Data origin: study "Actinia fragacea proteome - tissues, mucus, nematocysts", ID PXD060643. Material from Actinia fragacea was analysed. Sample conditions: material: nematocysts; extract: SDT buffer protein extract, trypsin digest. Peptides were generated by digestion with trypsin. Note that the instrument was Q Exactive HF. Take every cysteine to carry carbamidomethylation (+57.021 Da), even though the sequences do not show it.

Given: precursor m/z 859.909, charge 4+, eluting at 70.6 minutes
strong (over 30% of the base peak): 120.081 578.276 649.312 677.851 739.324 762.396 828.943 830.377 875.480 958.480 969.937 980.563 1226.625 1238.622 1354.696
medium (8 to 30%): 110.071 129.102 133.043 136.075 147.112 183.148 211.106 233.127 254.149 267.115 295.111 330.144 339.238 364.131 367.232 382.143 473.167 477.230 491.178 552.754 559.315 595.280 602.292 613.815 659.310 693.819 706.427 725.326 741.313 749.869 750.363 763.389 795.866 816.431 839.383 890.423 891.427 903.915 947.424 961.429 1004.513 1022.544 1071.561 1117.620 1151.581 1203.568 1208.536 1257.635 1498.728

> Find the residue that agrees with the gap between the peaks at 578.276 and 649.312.
Measured gap 71.036 versus residue mass 71.037: a match to alanine (A).

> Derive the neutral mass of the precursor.
Neutral mass: 3435.607 Da; formula: (m/z − 1.00728) × 4.

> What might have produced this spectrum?
AAHTVDAHTAEVNCLSFNPYSEFILATGSADK, secure, 99%

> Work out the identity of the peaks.
y1 (147.112); y5 (477.230); y6 (578.276); y7 (649.312); y8 (762.396); y9 (875.480); y10 (1022.544); y11 (1151.581); y12 (1238.622); y14 (1498.728); y14++ (749.869); b6 (595.280); b11++ (552.754); b12 (1203.568); b12++ (602.292); b13++ (659.310); b14++ (739.324); b15++ (795.866); b16++ (839.383); b18++ (969.937); y1-H2O (129.102); b16-H2O++ (830.377); b17-H2O++ (903.915); b18-NH3++ (961.429); H immonium (110.071); F immonium (120.081); C(cam) immonium (133.043); Y immonium (136.075)

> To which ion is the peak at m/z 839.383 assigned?
The peak at m/z 839.383 is b16++: the first 16 residues (AAHTVDAHTAEVNCLS), charge 2+.

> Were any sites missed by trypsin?
No missed cleavages.

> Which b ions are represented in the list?
b6, b11, b12, b13, b14, b15, b16 and b18.

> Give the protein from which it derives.
Histone-binding protein RBBP7 (LOC116305312, A0A6P8IZ31, Actinia tenebrosa), residues 268 to 299.